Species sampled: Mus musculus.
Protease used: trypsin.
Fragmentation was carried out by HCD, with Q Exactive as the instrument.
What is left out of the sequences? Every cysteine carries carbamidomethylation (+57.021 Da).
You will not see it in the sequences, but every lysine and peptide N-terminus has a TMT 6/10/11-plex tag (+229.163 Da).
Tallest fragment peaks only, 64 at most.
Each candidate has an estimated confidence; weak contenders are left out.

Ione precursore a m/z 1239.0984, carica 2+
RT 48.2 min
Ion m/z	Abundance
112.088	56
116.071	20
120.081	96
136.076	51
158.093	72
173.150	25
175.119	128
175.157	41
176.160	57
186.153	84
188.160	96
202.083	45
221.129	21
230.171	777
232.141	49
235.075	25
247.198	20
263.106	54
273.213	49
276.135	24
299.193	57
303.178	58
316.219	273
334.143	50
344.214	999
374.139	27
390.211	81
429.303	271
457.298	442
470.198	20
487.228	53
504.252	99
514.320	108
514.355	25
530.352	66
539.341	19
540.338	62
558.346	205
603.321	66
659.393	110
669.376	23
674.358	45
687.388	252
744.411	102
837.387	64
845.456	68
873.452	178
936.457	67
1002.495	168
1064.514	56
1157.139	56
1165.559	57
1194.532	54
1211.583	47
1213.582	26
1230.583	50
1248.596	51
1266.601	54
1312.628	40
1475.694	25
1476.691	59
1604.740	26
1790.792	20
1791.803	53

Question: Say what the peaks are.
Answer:
175.119 y1 +R
232.141 y2 +G
303.178 y3 +A
390.211 y4 +S
504.252 y5 +N
603.321 y6 +V
674.358 y7 +A
837.387 y8 +M(diox)
936.457 y9 +V
1064.514 y10 +Q
1211.583 y11 +F
1312.628 y12 +T
1475.694 y13 +Y
1604.740 y14 +E
1790.792 y16 +GE
344.214 b1 +N
457.298 b2 +L
558.346 b3 +T
687.388 b4 +E
744.411 b5 +G
873.452 b6 +E
1002.495 b7 +E
1165.559 b8 +Y
1266.601 b9 +T
158.093 y1-17
487.228 y5-17
540.338 b3-18
669.376 b4-18
1248.596 b9-18
316.219 a1
429.303 a2
530.352 a3
659.393 a4
845.456 a6
1230.583 prec-17^2+
202.083 int(NS)
235.075 int(M(diox)A)
263.106 int(VM(diox))
276.135 int(FQ)
334.143 int(VM(diox)A)
112.088 imm R-17
120.081 imm F
136.076 imm Y
230.171 intact tag

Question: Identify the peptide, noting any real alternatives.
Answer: NLTEGEEYTFQVM(diox)AVNSAGR (0.90)

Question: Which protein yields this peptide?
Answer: Titin (Ttn, A2ASS6), residues 22815 to 22834.

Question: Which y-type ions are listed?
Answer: y1, y2, y3, y4, y5, y6, y7, y8, y9, y10, y11, y12, y13, y14 and y16.

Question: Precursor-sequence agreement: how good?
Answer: Theoretical m/z 1239.0944; mass error +3.2 ppm.